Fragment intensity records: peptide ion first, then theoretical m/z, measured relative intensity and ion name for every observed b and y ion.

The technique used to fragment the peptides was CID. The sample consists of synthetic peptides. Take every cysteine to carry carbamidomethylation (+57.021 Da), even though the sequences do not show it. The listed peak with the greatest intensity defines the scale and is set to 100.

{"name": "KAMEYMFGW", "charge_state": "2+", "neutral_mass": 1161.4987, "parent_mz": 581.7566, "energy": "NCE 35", "mz_values": [901.395, 754.326, 958.416, 262.119, 409.187, 623.286, 703.291, 540.228, 460.222, 205.097, 832.333, 331.180, 963.374, 479.712], "intensity_values": [100, 72, 57, 49, 48, 37, 37, 36, 35, 23, 11, 5, 3, 2], "ion": ["b7", "b6", "b8", "y2", "y3", "b5", "y5", "y4", "b4", "y1", "y6", "b3", "y7", "b8++"]}

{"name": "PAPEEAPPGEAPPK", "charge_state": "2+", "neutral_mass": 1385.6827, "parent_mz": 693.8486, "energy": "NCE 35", "mz_values": [609.804, 792.425, 595.272, 863.462, 992.505, 412.255, 645.322, 1218.600, 341.218, 524.235, 975.442, 1046.479, 395.193], "intensity_values": [100, 29, 12, 7, 5, 4, 4, 4, 3, 3, 3, 3, 1], "ion": ["y12++", "y8", "b6", "y9", "y10", "y4", "y13++", "y12", "y3", "b5", "b10", "b11", "b4"]}

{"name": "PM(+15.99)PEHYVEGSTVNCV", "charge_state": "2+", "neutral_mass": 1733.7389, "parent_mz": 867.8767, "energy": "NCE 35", "mz_values": [809.337, 999.424, 1343.594, 729.322, 392.160, 1143.478, 1490.658, 771.313, 736.329, 1457.637, 964.440, 1056.446, 592.276, 608.250, 1244.525, 1127.504, 278.117, 679.308, 1264.563, 697.306, 672.300, 819.350, 471.191, 491.228, 745.833, 1393.605, 870.381, 528.726, 572.242, 622.766, 245.095, 500.216], "intensity_values": [100, 90, 81, 52, 43, 42, 36, 34, 33, 30, 22, 22, 19, 19, 19, 14, 11, 11, 9, 8, 7, 7, 6, 5, 5, 5, 4, 3, 3, 3, 2, 1], "ion": ["b14++", "b8", "b12", "b13++", "y3", "b10", "y13", "b6", "y7", "b13", "y9", "b9", "y5", "b5", "b11", "y10", "y2", "y6", "y11", "y12++", "b12++", "y14++", "b4", "y4", "y13++", "y12", "b7", "b9++", "b10++", "b11++", "b2", "b8++"]}

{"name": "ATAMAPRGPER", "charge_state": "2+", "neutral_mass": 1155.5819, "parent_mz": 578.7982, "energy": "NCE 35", "mz_values": [982.477, 458.236, 175.119, 699.361, 711.390, 492.756, 543.260, 244.129, 356.198, 391.717, 375.170, 401.214, 446.207, 457.237, 756.382, 782.427, 853.435, 913.467, 984.504, 173.092, 304.162, 491.742], "intensity_values": [100, 48, 30, 27, 21, 20, 15, 13, 13, 12, 10, 10, 8, 8, 6, 6, 6, 5, 5, 2, 2, 2], "ion": ["b10", "y4", "y1", "b7", "y6", "y9++", "b6", "b3", "y6++", "y7++", "b4", "y3", "b5", "y8++", "b8", "y7", "b9", "y8", "y9", "b2", "y2", "b10++"]}